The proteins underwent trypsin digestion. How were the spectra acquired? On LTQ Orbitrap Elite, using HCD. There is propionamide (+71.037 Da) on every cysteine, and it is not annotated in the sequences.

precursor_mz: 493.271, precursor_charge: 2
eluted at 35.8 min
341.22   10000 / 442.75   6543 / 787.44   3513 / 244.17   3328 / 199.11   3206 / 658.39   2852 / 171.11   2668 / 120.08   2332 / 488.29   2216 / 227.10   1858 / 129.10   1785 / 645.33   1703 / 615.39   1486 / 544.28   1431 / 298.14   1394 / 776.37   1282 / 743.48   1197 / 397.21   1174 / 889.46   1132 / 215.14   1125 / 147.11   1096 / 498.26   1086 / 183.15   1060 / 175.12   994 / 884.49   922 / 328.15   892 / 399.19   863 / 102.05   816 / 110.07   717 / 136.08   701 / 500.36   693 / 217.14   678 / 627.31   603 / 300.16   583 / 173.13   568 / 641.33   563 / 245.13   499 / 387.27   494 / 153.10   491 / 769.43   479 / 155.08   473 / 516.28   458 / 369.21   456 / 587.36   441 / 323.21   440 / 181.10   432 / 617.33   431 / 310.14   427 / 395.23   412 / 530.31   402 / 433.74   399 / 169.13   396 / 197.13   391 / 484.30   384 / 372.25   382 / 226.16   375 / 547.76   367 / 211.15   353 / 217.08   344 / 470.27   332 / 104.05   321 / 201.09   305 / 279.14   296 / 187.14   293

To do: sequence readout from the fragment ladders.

The uncharged mass of the precursor at m/z 493.271 (2+) is 984.527 Da.

From the C-terminus, the y series, with water plus one proton (19.018) as its origin:
y1 147.11: +128.09 = K
y2 244.17: +97.06 = P
y3 341.22: +97.05 = P
y4 488.29: +147.07 = F
y5 587.36: +99.07 = V
y6 658.39: +71.03 = A
y7 787.44: +129.05 = E
y8 884.49: +97.05 = P
Last y ion to whole peptide (MH+): 101.04 = T

b series read N-terminus first; origin at a proton (1.007):
b2 199.11: +198.10 = possibly P + T (order not shown)
b3 328.15: +129.04 = E
b4 399.19: +71.04 = A
b5 498.26: +99.07 = V
b6 645.33: +147.07 = F
Going from the last b ion to the whole peptide (MH+ minus water): 322.19 = an unresolved gap

TPEAVFPPK, calculated mass 984.528 Da, is the peptide that was matched.

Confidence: firm, 99%
Peaks accounted for: 341.22 y3, 442.75 y8++, 787.44 y7, 244.17 y2, 199.11 b2, 658.39 y6, 171.11 a2, 120.08 imm(F), 488.29 y4, 227.10 internal-PE, 129.10 y1-H2O, 645.33 b6, 544.28 internal-PEAVF, 298.14 internal-PEA, 397.21 internal-PEAV, 147.11 y1, 498.26 b5, 884.49 y8, 328.15 b3, 399.19 b4, 102.05 imm(E), 627.31 b6-H2O, 300.16 a3, 641.33 internal-PEAVFP, 245.13 internal-FP, 769.43 y7-H2O, 587.36 y5, 323.21 y3-H2O, 181.10 b2-H2O, 617.33 a6, 310.14 b3-H2O, 433.74 y8-H2O++, 226.16 y2-H2O, 201.09 internal-EA